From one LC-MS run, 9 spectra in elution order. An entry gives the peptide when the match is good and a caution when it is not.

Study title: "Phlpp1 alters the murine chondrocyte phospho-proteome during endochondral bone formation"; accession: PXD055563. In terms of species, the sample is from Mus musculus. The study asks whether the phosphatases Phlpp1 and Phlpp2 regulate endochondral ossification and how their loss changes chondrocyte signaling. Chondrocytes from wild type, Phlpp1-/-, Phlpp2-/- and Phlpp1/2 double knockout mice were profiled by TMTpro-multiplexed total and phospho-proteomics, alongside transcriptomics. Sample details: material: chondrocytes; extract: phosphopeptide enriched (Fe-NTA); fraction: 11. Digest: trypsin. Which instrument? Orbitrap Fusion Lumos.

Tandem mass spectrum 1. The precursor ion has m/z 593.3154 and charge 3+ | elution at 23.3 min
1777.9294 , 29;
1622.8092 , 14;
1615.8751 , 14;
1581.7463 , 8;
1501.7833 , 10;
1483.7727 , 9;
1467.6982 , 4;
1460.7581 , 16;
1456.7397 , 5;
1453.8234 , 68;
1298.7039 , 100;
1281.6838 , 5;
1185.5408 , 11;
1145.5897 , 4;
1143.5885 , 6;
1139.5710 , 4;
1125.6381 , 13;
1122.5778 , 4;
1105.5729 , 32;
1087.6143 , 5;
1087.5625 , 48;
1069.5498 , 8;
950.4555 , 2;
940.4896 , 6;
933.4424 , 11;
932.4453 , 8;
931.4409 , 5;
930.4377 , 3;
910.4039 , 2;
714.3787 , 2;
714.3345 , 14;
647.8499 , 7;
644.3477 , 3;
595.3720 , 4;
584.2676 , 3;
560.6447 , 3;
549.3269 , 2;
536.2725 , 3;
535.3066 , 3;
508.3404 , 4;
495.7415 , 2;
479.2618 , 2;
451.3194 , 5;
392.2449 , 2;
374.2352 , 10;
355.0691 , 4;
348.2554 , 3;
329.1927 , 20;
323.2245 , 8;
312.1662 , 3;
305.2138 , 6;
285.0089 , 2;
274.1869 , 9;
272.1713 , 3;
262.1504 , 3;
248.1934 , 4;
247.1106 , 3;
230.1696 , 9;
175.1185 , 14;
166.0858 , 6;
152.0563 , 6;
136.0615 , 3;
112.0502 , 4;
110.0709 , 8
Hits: unknown

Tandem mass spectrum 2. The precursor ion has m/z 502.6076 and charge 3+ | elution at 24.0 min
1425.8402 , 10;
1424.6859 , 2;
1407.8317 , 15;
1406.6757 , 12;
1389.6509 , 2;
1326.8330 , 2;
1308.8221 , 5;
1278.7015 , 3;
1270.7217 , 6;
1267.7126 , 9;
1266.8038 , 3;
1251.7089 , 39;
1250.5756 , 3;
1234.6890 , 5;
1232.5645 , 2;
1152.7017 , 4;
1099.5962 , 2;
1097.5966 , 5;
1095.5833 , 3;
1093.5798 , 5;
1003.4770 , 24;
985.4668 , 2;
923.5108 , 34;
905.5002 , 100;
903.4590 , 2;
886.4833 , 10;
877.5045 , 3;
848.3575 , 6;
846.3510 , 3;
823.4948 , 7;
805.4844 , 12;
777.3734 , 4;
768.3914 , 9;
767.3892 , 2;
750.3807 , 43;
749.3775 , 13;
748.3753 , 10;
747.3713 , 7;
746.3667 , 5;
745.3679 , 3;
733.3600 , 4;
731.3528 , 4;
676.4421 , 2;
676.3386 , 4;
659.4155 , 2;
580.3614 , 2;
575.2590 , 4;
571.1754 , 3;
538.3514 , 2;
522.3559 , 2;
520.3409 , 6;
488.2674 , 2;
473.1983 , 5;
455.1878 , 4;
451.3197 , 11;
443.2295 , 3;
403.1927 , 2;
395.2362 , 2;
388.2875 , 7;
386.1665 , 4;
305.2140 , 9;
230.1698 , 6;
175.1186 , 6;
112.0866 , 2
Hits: no confident match

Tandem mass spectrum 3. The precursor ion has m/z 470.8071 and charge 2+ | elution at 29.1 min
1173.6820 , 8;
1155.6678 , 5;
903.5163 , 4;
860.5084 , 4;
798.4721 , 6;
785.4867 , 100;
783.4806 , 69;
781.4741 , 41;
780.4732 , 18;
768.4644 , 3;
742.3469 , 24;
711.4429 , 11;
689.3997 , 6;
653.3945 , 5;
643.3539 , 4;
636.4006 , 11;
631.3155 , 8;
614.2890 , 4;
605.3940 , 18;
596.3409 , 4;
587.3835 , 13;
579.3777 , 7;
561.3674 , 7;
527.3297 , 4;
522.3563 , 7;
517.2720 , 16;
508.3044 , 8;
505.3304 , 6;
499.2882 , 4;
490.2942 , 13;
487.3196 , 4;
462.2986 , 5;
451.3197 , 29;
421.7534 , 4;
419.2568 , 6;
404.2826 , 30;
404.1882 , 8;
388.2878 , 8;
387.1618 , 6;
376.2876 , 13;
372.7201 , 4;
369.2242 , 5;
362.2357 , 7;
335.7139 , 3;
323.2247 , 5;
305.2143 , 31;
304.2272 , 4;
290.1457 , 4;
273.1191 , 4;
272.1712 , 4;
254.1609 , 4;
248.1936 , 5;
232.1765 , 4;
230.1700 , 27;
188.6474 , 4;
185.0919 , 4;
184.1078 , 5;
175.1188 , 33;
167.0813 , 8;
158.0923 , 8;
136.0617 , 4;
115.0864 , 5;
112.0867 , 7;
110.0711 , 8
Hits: not identified

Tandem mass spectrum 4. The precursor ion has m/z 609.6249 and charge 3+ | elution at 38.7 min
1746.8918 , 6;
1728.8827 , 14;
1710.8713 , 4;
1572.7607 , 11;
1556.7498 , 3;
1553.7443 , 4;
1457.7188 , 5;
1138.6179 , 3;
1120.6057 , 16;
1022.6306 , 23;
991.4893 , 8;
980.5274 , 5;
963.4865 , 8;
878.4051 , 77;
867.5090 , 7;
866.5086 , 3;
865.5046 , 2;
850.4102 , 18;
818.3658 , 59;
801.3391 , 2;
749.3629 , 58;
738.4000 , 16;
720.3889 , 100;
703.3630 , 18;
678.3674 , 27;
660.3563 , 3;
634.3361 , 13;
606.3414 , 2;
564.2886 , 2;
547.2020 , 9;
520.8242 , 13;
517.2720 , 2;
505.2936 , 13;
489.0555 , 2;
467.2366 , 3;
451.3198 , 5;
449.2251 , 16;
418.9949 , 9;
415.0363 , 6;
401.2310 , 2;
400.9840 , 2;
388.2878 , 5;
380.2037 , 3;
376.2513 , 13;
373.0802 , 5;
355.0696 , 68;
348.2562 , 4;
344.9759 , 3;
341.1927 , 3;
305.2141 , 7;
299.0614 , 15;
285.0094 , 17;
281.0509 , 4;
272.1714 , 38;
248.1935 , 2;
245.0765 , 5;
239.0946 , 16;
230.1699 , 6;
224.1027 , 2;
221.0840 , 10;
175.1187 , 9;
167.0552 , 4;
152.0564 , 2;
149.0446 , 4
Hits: not identified

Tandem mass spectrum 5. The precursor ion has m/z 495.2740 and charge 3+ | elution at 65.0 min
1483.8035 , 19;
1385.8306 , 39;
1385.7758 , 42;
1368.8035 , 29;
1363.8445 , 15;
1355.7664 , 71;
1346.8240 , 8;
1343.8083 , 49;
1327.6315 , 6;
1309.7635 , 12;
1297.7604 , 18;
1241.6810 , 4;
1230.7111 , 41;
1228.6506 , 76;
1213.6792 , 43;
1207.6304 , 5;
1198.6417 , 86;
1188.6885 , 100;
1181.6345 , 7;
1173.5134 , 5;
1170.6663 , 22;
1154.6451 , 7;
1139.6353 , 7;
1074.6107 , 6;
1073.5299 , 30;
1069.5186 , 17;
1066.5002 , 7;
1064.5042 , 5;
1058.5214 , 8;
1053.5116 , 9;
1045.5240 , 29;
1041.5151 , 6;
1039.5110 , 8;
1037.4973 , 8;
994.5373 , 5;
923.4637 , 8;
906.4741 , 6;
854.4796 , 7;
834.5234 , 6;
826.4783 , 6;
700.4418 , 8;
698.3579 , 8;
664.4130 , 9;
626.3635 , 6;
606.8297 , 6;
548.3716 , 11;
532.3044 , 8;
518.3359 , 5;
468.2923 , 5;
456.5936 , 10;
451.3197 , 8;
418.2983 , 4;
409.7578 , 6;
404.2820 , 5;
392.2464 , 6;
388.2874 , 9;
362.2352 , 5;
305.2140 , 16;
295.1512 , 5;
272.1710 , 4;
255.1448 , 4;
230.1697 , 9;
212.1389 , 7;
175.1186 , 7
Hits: no confident match

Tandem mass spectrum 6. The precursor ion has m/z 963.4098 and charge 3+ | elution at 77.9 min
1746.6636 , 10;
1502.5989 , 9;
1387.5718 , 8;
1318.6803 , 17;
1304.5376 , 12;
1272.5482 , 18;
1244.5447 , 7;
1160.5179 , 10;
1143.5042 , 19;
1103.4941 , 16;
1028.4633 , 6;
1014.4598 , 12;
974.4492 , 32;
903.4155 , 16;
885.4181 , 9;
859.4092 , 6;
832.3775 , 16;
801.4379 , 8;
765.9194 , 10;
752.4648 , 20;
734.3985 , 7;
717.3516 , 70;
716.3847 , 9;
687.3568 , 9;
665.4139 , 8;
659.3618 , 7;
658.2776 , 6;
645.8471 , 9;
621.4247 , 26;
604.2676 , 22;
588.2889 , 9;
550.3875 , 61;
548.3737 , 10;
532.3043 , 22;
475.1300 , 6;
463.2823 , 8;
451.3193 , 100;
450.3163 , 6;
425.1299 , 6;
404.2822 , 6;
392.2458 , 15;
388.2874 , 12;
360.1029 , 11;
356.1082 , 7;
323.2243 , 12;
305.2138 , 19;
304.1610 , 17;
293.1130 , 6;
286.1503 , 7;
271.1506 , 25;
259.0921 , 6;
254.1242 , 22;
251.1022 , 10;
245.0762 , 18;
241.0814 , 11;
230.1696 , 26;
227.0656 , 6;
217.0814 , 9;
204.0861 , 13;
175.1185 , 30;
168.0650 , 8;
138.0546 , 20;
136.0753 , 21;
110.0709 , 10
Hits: not identified

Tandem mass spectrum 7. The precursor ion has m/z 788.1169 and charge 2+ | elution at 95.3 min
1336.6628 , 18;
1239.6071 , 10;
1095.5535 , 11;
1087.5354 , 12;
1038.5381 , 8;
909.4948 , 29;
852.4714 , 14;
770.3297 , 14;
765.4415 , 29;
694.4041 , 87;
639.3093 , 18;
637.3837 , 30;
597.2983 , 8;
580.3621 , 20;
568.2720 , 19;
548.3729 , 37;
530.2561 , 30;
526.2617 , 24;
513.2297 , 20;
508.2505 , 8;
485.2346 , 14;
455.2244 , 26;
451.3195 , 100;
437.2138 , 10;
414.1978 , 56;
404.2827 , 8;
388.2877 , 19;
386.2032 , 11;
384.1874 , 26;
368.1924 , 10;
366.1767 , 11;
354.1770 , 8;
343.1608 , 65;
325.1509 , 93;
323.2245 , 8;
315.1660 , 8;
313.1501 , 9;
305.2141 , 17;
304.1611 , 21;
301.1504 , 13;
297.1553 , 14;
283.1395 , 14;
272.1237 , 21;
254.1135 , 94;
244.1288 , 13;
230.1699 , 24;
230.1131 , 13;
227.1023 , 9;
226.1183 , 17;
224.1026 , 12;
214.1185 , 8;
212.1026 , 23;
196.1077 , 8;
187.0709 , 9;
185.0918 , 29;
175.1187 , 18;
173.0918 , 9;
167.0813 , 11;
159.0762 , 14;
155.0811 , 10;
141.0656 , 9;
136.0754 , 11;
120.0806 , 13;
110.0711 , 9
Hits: none found

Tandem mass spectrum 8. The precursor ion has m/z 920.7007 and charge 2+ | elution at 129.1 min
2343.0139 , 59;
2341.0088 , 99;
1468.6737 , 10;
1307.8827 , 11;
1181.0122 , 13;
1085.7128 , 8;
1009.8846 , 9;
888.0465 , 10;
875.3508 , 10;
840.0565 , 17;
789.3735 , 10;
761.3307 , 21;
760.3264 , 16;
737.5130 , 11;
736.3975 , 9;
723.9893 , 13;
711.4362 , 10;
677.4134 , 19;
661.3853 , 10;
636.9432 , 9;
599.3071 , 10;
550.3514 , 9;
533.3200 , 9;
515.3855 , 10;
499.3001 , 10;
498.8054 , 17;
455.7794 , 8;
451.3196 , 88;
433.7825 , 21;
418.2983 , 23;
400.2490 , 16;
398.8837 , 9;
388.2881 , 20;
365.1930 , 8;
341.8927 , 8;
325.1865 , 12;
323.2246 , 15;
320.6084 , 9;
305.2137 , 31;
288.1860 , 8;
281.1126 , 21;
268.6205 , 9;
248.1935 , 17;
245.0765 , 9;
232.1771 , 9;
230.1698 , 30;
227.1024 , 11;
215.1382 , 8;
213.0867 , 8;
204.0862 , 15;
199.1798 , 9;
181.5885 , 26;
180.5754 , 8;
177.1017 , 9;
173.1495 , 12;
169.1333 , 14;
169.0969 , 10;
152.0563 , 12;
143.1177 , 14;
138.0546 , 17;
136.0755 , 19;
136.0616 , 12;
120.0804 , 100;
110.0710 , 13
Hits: none found

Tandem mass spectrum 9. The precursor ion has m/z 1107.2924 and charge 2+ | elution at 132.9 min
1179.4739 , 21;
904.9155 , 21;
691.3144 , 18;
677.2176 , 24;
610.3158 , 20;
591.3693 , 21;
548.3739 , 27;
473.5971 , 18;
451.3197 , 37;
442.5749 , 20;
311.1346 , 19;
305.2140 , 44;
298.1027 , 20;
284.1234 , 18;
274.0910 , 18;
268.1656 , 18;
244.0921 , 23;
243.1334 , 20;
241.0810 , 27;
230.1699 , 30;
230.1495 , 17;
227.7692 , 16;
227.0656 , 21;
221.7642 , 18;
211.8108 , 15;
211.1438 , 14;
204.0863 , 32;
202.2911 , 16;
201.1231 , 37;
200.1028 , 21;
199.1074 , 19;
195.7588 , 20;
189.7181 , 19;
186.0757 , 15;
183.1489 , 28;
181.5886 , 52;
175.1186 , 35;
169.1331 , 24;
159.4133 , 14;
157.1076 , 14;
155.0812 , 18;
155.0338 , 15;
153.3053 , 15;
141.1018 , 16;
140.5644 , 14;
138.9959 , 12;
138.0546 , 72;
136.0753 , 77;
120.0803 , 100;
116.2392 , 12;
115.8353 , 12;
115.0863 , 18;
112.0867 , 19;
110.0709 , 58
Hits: not identified